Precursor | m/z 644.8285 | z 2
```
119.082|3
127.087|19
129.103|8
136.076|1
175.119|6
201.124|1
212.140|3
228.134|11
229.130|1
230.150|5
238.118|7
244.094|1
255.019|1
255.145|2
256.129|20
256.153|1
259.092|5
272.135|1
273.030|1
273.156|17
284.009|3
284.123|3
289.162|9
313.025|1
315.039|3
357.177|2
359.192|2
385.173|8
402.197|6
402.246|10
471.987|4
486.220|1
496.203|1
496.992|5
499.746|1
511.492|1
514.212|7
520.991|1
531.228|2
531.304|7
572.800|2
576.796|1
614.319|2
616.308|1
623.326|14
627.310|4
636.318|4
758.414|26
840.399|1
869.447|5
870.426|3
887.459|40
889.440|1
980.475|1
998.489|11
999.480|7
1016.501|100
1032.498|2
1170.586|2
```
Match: (+43.01)-TKEEINELNR
Conf.: 99%
Other candidates: none found
Modified residues: carbamylation on the N-terminus
Formula: C52H89N17O21
Calculated mass: 1287.6419 Da
Mass error: +0.4 ppm
Bonds covered: 7 of 9
Residues whose order the peaks leave open: I5-E7
Peaks accounted for:
```
119.082|3 ?
127.087|19 ?
129.103|8 ?
136.076|1 ?
175.119|6 y1
201.124|1 ?
212.140|3 ?
228.134|11 int IN
229.130|1 ?
230.150|5 ?
238.118|7 ?
244.094|1 int NE
255.019|1 ?
255.145|2 b2-18
256.129|20 b2-17
256.153|1 ?
259.092|5 int EE
272.135|1 y2-17
273.030|1 ?
273.156|17 b2
284.009|3 ?
284.123|3 ?
289.162|9 y2
313.025|1 ?
315.039|3 ?
357.177|2 int EIN
359.192|2 ?
385.173|8 b3-17
402.197|6 b3
402.246|10 y3
471.987|4 ?
486.220|1 int EEIN
496.203|1 ?
496.992|5 ?
499.746|1 y8-18^2
511.492|1 ?
514.212|7 b4-17
520.991|1 ?
531.228|2 ?
531.304|7 ?
572.800|2 y9^2
576.796|1 ?
614.319|2 ?
616.308|1 ?
623.326|14 ?
627.310|4 ?
636.318|4 prec-17^2
758.414|26 y6
840.399|1 ?
869.447|5 y7-18
870.426|3 y7-17
887.459|40 y7
889.440|1 ?
980.475|1 ?
998.489|11 y8-18
999.480|7 y8-17
1016.501|100 y8
1032.498|2 ?
1170.586|2 ?
```

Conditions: The sample was taken from Homo sapiens. The peptides come from proteins digested with trypsin. Fragment ions were generated by HCD.